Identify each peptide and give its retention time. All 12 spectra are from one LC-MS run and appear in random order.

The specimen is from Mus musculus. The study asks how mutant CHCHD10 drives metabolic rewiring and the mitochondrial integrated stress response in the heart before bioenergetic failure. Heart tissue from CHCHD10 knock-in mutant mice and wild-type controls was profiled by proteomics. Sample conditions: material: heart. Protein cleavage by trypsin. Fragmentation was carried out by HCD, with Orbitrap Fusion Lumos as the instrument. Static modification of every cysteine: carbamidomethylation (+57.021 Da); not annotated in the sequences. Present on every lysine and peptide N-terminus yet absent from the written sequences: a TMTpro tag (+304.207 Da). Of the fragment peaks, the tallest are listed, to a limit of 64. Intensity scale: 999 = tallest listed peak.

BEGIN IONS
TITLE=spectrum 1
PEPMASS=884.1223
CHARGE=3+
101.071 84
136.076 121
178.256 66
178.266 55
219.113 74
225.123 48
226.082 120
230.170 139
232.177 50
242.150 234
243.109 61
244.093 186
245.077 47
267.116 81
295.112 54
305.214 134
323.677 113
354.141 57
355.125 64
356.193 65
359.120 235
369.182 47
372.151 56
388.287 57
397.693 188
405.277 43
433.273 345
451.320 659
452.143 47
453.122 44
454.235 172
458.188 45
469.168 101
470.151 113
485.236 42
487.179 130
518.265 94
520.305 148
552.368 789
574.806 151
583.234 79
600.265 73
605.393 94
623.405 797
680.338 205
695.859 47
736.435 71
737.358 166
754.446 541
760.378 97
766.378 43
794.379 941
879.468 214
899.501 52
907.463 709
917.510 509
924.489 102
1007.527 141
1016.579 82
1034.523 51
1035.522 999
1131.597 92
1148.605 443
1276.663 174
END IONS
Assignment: QSCGGLQLQNEDVYMATK - almost certain
Assignments: y_1 451.320; y_2 552.368; y_3 623.405; y_4 754.446; y_5 917.510; y_6 1016.579; y_7 1131.597; b_1 433.273; b_2 520.305; b_3 680.338; b_4 737.358; b_5 794.379; b_6 907.463; b_7 1035.522; b_8 1148.605; b_9 1276.663; y_3-H2O 605.393; y_4-H2O 736.435; y_5-H2O 899.501; a_1 405.277; a_6 879.468; a_7 1007.527; NE-H2O internal 226.082; LQ internal 242.150; QN internal 243.109; NE internal 244.093; ED internal 245.077; YM-CO internal 267.116; YM internal 295.112; QNE-H2O internal 354.141; LQN internal 356.193; NED internal 359.120; QNE internal 372.151; NEDV internal 458.188; LQNE internal 485.236; QNED internal 487.179; imm. Q 101.071; imm. Y 136.076; whole tag 305.214
Recorded at 61.6 min

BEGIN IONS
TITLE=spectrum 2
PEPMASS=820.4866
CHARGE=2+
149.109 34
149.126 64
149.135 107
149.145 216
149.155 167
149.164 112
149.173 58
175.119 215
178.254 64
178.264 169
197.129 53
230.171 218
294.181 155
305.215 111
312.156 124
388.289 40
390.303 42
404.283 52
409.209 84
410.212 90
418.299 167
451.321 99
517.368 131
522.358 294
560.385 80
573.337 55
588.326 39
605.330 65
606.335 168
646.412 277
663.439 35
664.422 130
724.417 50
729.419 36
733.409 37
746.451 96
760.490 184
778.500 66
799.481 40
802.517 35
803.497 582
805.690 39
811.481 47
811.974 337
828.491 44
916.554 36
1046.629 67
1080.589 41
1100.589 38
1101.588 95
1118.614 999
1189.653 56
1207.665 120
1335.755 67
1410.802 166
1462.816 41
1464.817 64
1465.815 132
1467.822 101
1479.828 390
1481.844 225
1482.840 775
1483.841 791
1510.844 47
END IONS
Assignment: VRGEVASDAK - almost certain
Assignments: y_1 451.321; y_2 522.358; y_4 724.417; y_8 1080.589; b_1 404.283; b_2 560.385; b_4 746.451; b_6 916.554; b_8 1118.614; b_9 1189.653; b_4-NH3 729.419; b_5-NH3 828.491; b_8-NH3 1101.588; p-H2O^2+ 811.481; p-NH3^2+ 811.974; whole tag 305.215
Recorded at 20.2 min

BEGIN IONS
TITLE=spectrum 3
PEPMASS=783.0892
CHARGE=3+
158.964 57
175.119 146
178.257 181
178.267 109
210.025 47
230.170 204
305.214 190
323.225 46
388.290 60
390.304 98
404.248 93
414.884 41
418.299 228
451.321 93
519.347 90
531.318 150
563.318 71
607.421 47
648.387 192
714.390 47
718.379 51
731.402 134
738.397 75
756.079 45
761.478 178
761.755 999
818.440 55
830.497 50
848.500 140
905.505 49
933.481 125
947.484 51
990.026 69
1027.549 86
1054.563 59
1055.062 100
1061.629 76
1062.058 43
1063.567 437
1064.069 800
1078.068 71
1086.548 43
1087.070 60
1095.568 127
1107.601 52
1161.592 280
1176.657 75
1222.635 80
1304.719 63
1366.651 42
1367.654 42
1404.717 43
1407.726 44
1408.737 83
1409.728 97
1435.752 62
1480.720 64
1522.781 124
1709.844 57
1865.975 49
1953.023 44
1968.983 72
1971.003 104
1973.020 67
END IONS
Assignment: LTELSMQDEELM(ox)KR - almost certain
Assignments: y_1 175.119; y_2 607.421; y_6^2+ 563.318; b_1 418.299; b_2 519.347; b_3 648.387; b_4 761.478; b_5 848.500; b_7 1107.601; b_8 1222.635; b_10 1480.720; b_13^2+ 1087.070; y_6-CH4SO 1061.629; y_6-CH4SO^2+ 531.318; y_7-CH4SO 1176.657; y_8-CH4SO 1304.719; y_9-CH4SO 1435.752; y_10-CH4SO 1522.781; b_5-H2O 830.497; b_13-H2O^2+ 1078.068; a_1 390.304; p-CH4SO^3+ 761.755; whole tag 305.214
Recorded at 58.9 min

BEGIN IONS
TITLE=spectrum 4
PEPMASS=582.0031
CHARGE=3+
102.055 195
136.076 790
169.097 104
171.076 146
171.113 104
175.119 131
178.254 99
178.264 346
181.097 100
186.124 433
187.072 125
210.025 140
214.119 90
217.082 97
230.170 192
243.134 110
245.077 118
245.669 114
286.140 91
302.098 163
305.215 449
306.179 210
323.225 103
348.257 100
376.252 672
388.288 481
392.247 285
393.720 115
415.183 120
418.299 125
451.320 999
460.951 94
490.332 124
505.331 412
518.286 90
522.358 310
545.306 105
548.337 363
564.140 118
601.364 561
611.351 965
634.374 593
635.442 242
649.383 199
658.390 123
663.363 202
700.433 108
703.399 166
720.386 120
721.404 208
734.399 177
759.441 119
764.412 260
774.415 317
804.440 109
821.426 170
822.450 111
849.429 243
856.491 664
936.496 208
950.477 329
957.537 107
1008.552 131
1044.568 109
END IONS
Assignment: APQVSTPTLVEAAR - almost certain
Assignments: y_1 175.119; y_5 545.306; y_6 658.390; y_7 759.441; y_8 856.491; y_9 957.537; y_10 1044.568; b_1 376.252; b_3 601.364; b_4 700.433; a_1 348.257; imm. E 102.055; whole tag 305.215
Recorded at 52.5 min

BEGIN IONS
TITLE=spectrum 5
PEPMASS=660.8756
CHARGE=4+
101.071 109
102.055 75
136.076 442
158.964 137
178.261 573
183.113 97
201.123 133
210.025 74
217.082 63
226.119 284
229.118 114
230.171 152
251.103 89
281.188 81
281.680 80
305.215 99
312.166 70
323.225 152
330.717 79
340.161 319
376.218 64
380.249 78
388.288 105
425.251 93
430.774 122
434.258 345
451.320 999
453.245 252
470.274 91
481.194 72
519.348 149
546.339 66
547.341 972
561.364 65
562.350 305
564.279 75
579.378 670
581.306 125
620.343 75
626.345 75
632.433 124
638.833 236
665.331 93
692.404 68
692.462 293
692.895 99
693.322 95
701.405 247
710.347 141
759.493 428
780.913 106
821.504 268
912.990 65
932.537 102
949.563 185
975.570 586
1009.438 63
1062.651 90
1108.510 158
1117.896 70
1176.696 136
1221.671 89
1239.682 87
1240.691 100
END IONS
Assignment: EIIVTDYTPQNLQELQK - almost certain
Assignments: y_1 451.320; y_2 579.378; y_3 692.462; y_4 821.504; y_5 949.563; y_6 1062.651; y_7 1176.696; y_9^2+ 701.405; b_1 434.258; b_2 547.341; b_4 759.493; b_6 975.570; b_8 1239.682; y_2-H2O 561.364; y_2-NH3 562.350; y_2-NH3^2+ 281.680; y_5-NH3 932.537; y_9-H2O^2+ 692.404; y_9-NH3^2+ 692.895; b_8-H2O 1221.671; a_2 519.348; a_3 632.433; VT-H2O internal 183.113; VT internal 201.123; TD internal 217.082; PQ internal 226.119; PQN internal 340.161; PQNL internal 453.245; TDYT internal 481.194; PQNLQ internal 581.306; PQNLQE internal 710.347; imm. Q 101.071; imm. E 102.055; imm. Y 136.076; whole tag 305.215; b_8 iso1 1240.691
Recorded at 80.0 min

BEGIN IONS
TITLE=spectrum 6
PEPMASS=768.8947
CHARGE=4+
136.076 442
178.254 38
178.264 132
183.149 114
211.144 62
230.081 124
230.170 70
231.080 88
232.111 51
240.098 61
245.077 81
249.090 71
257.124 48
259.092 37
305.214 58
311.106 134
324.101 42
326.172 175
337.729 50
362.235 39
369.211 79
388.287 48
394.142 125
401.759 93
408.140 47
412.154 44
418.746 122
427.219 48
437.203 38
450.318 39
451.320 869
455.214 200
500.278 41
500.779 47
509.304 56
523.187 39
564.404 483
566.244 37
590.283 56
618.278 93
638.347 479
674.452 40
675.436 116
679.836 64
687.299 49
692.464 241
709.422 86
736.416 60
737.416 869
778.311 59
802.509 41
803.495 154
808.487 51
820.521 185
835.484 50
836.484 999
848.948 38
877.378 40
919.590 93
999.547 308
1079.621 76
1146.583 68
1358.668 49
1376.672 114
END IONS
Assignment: GFEVVYM(ox)TEPIDEYCVQQLK - almost certain
Assignments: y_1 451.320; y_2 564.404; y_3 692.464; y_4 820.521; y_5 919.590; y_6 1079.621; y_11^2+ 848.948; b_1 362.235; b_2 509.304; b_3 638.347; b_4 737.416; b_5 836.484; b_6 999.547; b_7 1146.583; b_9 1376.672; y_3-H2O 674.452; y_3-NH3 675.436; y_4-H2O 802.509; y_4-NH3 803.495; b_9-H2O 1358.668; a_4 709.422; a_5 808.487; PI-CO internal 183.149; PI internal 211.144; M(ox)T-H2O internal 231.080; DE internal 245.077; M(ox)T internal 249.090; QQ internal 257.124; YM(ox) internal 311.106; YC internal 324.101; PID internal 326.172; YM(ox)T-H2O internal 394.142; DEY internal 408.140; YM(ox)T internal 412.154; EPID internal 455.214; PIDEY internal 618.278; PIDEYC internal 778.311; imm. Y 136.076; whole tag 305.214
Recorded at 87.3 min

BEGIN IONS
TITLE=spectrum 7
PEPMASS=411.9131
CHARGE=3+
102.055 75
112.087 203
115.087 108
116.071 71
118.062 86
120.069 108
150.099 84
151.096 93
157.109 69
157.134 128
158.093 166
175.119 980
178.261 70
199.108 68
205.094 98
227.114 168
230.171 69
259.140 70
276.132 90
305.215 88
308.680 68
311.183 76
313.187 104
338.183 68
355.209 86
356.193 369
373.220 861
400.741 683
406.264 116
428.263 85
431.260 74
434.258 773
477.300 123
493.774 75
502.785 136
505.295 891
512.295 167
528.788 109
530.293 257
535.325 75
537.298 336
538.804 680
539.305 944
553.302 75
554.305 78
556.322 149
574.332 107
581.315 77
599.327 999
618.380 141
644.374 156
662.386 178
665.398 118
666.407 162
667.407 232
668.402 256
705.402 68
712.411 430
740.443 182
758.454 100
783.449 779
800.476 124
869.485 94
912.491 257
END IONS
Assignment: EALSRPTR - almost certain
Assignments: y_1 175.119; y_3 373.220; y_5^2+ 308.680; y_7 800.476; y_7^2+ 400.741; b_1 434.258; b_2 505.295; b_3 618.380; b_5^2+ 431.260; y_1-H2O 157.109; y_1-NH3 158.093; y_2-NH3 259.140; y_3-H2O 355.209; y_3-NH3 356.193; y_4-NH3 512.295; y_5-NH3 599.327; y_6-NH3 712.411; y_7-NH3 783.449; a_1 406.264; a_2 477.300; PT internal 199.108; ALSR internal 428.263; imm. E 102.055; imm. R-NH3 112.087; whole tag 305.215
Recorded at 13.3 min

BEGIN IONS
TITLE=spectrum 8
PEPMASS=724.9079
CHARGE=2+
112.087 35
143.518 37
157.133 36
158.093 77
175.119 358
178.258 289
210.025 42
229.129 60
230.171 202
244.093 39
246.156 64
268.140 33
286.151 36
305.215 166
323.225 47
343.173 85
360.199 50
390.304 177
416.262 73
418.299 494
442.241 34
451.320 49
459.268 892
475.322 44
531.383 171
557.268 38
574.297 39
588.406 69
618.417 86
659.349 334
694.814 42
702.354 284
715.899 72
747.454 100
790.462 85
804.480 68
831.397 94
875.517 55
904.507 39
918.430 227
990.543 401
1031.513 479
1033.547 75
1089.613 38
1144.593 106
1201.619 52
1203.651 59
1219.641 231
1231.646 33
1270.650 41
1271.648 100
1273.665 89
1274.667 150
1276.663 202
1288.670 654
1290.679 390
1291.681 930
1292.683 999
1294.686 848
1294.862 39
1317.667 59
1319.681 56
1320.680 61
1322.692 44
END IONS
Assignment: LLSEGADVNAR - almost certain
Assignments: y_1 175.119; y_2 246.156; y_3 360.199; y_4 459.268; y_5 574.297; y_7 702.354; y_8 831.397; y_9 918.430; y_10 1031.513; b_1 418.299; b_2 531.383; b_3 618.417; b_4 747.454; b_5 804.480; b_6 875.517; b_7 990.543; b_8 1089.613; b_9 1203.651; y_1-NH3 158.093; y_2-NH3 229.129; y_3-NH3 343.173; y_4-NH3 442.241; y_5-NH3 557.268; a_1 390.304; p-H2O^2+ 715.899; GAD internal 244.093; imm. R-NH3 112.087; whole tag 305.215
Recorded at 44.2 min

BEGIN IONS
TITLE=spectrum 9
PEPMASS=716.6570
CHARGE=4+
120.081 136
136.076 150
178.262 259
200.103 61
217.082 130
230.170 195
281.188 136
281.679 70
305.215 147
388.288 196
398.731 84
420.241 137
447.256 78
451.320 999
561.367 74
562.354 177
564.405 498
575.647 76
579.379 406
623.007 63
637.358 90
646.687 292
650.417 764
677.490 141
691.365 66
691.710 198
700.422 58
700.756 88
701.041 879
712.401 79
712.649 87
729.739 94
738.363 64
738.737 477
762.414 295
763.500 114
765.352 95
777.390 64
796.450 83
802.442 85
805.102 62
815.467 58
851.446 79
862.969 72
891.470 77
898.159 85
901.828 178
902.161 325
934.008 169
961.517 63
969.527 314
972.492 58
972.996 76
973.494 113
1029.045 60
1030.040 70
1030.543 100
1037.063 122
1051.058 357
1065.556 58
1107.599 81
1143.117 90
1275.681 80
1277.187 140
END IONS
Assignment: DSEEERIKEAAAYIAQK - almost certain
Assignments: y_1 451.320; y_2 579.379; y_3 650.417; y_4 763.500; y_13^3+ 700.422; y_16^3+ 815.467; b_1 420.241; b_9^2+ 862.969; b_9^3+ 575.647; b_11^2+ 934.008; b_11^3+ 623.007; b_12^2+ 969.527; b_12^3+ 646.687; b_13^2+ 1051.058; b_13^3+ 701.041; b_14^2+ 1107.599; b_14^3+ 738.737; b_15^2+ 1143.117; b_15^3+ 762.414; b_16^3+ 805.102; y_2-H2O 561.367; y_2-NH3 562.354; y_2-NH3^2+ 281.679; p-NH3^4+ 712.401; AQ internal 200.103; SE internal 217.082; imm. Y 136.076; whole tag 305.215; y_13^3+ iso1 700.756; p-NH3^4+ iso1 712.649
Recorded at 75.2 min

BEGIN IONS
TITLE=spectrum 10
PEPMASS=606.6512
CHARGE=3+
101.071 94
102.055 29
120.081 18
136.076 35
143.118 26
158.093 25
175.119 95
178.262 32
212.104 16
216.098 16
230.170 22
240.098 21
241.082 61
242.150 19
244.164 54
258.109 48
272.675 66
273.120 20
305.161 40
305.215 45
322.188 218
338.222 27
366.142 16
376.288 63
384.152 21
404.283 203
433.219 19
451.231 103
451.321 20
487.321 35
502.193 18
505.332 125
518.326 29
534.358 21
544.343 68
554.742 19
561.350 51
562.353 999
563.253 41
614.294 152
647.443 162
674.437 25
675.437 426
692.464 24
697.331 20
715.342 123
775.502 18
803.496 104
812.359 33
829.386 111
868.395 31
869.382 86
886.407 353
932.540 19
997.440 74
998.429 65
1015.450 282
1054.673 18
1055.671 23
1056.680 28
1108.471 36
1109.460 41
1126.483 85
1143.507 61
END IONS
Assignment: VTGLQEGNTYEFR - almost certain
Assignments: y_1 175.119; y_2 322.188; y_3 451.231; y_4 614.294; y_5 715.342; y_6 829.386; y_7 886.407; y_8 1015.450; y_9 1143.507; b_1 404.283; b_2 505.332; b_3 562.353; b_4 675.437; b_5 803.496; b_6 932.540; y_1-NH3 158.093; y_2-NH3 305.161; y_3-H2O 433.219; y_5-H2O 697.331; y_6-NH3 812.359; y_7-H2O 868.395; y_7-NH3 869.382; y_8-H2O 997.440; y_8-NH3 998.429; y_9-NH3 1126.483; y_9-H2O^2+ 563.253; b_2-H2O 487.321; b_3-H2O 544.343; a_1 376.288; a_3 534.358; a_4 647.443; a_5 775.502; NT internal 216.098; QE-H2O internal 240.098; LQ internal 242.150; QE internal 258.109; GNT internal 273.120; imm. Q 101.071; imm. E 102.055; imm. F 120.081; imm. Y 136.076; whole tag 305.215
Recorded at 52.8 min

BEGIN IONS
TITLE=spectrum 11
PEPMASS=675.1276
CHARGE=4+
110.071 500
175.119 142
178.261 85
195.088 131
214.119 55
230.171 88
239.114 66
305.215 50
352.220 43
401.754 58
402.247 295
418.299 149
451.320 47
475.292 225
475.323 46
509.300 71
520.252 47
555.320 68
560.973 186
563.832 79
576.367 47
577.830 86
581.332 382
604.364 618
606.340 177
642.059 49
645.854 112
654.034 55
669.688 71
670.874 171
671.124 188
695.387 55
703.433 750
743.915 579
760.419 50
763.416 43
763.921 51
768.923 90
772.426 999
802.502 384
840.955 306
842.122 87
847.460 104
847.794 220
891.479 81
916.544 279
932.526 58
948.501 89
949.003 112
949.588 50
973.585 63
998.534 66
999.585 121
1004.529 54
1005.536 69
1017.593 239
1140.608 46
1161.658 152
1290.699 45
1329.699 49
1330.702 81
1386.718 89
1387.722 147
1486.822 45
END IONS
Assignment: LGEVVNTHGPVEPDKDNIR - almost certain
Assignments: y_1 175.119; y_3 402.247; y_5^2+ 475.292; y_7 1161.658; y_7^2+ 581.332; y_8 1290.699; y_8^2+ 645.854; y_9^2+ 695.387; y_10 1486.822; y_10^2+ 743.915; y_11^2+ 772.426; y_12^2+ 840.955; y_12^3+ 560.973; y_13^2+ 891.479; y_14^2+ 948.501; y_18^2+ 1140.608; b_1 418.299; b_2 475.323; b_3 604.364; b_4 703.433; b_5 802.502; b_6 916.544; b_7 1017.593; b_8^2+ 577.830; b_9^2+ 606.340; b_12^2+ 768.923; y_11-H2O^2+ 763.416; b_7-H2O 999.585; a_3 576.367; p-NH3^4+ 670.874; HG internal 195.088; VN internal 214.119; TH internal 239.114; PDKD internal 760.419; imm. H 110.071; whole tag 305.215; p-NH3^4+ iso1 671.124; y_11-H2O^2+ iso1 763.921; y_14^2+ iso1 949.003
Recorded at 49.1 min

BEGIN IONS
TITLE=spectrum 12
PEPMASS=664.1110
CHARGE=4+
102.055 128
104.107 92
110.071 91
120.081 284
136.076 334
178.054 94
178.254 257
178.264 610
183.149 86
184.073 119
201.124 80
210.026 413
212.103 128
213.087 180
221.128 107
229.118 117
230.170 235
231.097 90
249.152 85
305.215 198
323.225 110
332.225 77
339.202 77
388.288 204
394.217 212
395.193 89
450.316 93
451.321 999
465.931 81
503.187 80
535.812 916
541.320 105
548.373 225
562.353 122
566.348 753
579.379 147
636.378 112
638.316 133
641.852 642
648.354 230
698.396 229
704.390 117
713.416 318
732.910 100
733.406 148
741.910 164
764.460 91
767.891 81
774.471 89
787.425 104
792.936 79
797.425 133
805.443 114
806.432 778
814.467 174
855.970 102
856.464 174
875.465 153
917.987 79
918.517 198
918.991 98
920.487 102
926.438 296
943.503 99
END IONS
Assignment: MSDKPDLSEVETFDK - almost certain
Assignments: y_1 451.321; y_2 566.348; y_3 713.416; y_4 814.467; y_5 943.503; b_3 638.316; b_4^2+ 535.812; b_6^2+ 641.852; b_7^2+ 698.396; b_8^2+ 741.910; b_9^2+ 806.432; b_10^2+ 855.970; b_11^2+ 920.487; b_8-H2O^2+ 732.910; LS internal 201.124; PD internal 213.087; DL internal 229.118; ET internal 231.097; imm. E 102.055; imm. F 120.081; whole tag 305.215; b_8-H2O^2+ iso1 733.406; b_10^2+ iso1 856.464
Recorded at 67.4 min